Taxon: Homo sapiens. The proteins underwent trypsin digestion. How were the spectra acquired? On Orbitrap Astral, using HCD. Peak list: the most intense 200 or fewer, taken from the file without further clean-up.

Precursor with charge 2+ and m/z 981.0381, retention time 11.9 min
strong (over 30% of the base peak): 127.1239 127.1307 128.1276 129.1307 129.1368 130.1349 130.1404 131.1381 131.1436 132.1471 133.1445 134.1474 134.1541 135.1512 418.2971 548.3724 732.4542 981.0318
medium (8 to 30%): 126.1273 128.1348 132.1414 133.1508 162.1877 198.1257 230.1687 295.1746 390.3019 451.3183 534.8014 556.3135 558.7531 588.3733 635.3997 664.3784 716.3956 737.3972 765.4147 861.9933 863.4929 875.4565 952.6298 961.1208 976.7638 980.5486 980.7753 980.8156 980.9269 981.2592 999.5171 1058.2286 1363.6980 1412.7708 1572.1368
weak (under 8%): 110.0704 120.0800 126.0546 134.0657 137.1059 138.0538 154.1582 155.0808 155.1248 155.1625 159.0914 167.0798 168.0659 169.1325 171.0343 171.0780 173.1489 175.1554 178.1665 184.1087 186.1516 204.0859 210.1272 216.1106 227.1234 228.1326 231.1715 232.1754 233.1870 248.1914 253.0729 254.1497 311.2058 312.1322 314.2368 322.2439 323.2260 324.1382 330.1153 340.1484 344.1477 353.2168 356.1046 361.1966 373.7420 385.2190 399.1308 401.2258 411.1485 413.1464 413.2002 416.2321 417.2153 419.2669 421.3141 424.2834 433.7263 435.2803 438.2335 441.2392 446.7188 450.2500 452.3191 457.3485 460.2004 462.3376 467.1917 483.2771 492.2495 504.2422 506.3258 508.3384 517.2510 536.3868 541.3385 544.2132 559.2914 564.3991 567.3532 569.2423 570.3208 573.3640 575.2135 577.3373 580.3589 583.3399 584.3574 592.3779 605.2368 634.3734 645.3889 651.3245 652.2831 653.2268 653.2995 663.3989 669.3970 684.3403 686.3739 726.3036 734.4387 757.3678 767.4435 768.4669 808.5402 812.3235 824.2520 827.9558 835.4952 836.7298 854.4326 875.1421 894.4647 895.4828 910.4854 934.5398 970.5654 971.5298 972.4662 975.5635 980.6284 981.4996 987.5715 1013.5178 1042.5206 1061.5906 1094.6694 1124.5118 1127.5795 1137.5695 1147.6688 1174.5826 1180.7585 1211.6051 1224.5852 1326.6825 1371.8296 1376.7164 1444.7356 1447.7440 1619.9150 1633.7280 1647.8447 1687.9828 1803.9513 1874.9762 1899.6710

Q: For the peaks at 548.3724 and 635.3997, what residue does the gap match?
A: The spacing comes out at 87.0273. That corresponds to serine (S), residue mass 87.0320.

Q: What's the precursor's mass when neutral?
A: In daltons, 1960.062, from (m/z − 1.00728) × 2.

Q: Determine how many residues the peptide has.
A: Residue count: 12.

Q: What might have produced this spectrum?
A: {"[+304.2071]-IMN[+0.9840]TFSVMPSPK[+304.2071]": "95%"}

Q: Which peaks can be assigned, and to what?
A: [(451.3183, "y1"), (548.3724, "y2"), (635.3997, "y3"), (732.4542, "y4"), (863.4929, "y5"), (418.2971, "b1"), (664.3784, "b3"), (765.4147, "b4"), (999.5171, "b6"), (1326.6825, "b9"), (894.4647, "b5-H2O"), (1211.6051, "b8-H2O"), (390.3019, "a1"), (981.0318, "p(2+)"), (120.0800, "imm. F"), (126.1273, "reporter ion"), (127.1239, "reporter ion"), (127.1307, "reporter ion"), (128.1276, "reporter ion"), (128.1348, "reporter ion"), (129.1307, "reporter ion"), (129.1368, "reporter ion"), (130.1349, "reporter ion"), (130.1404, "reporter ion"), (131.1381, "reporter ion"), (131.1436, "reporter ion"), (132.1414, "reporter ion"), (132.1471, "reporter ion"), (133.1445, "reporter ion"), (133.1508, "reporter ion"), (134.1474, "reporter ion"), (134.1541, "reporter ion"), (135.1512, "reporter ion"), (452.3191, "y1 isotope")]

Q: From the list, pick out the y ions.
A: y1, y2, y3, y4 and y5.